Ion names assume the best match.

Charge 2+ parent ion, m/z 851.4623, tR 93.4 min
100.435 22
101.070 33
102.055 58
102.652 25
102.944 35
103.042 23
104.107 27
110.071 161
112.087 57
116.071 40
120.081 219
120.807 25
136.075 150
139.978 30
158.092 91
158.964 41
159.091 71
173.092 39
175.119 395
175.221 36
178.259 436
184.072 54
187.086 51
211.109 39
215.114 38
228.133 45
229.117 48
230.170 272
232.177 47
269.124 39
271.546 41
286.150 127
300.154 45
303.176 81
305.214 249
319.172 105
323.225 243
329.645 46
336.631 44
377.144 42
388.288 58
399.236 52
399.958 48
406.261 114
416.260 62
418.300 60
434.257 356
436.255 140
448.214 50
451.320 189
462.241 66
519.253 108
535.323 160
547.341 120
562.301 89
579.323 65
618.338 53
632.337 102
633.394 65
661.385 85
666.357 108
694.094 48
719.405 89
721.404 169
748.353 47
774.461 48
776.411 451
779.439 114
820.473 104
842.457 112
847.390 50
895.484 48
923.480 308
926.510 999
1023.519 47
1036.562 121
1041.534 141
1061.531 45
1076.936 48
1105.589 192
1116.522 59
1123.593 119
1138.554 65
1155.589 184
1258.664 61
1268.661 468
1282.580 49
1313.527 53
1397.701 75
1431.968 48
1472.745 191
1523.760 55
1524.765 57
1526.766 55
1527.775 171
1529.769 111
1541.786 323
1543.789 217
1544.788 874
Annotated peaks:
ion	m/z
imm Q	101.07
imm E	102.06
imm R-NH3	112.09
imm F	120.08
imm Y	136.08
y(1)-NH3	158.09
y(1)	175.12
internal LN	228.13
y(2)-NH3	286.15
y(2)	303.18
intact tag	305.21
internal NDF	377.14
y(3)-NH3	399.24
a(1)	406.26
y(3)	416.26
b(1)	434.26
b(2)	547.34
y(4)-NH3	562.30
y(4)	579.32
a(3)	633.39
b(3)	661.39
y(5)	666.36
b(4)	776.41
y(6)	779.44
parent-H2O++	842.46
a(5)	895.48
b(5)	923.48
y(7)	926.51
y(8)-H2O	1023.52
b(6)	1036.56
y(8)	1041.53
b(7)-H2O	1105.59
b(7)	1123.59
y(9)-NH3	1138.55
y(9)	1155.59
y(10)	1268.66
Candidate: (tmtpro)-ELNDFISYLQR, 99%
PTMs: a TMTpro tag on the N-terminus | Formula: C71[13C]7H121N17[15N]2O23 | Intensity explained: 49% | Backbone bonds with an ion: 10 of 10 | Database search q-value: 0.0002 | Source protein: Protein disulfide-isomerase A3 (Pdia3, P27773) | Location: 472-482 | Residues whose order the peaks leave open: none

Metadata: The sample comes from Mus musculus. The sample: material: heart. Enzyme used for proteolysis: trypsin. Acquisition: HCD on Orbitrap Fusion Lumos.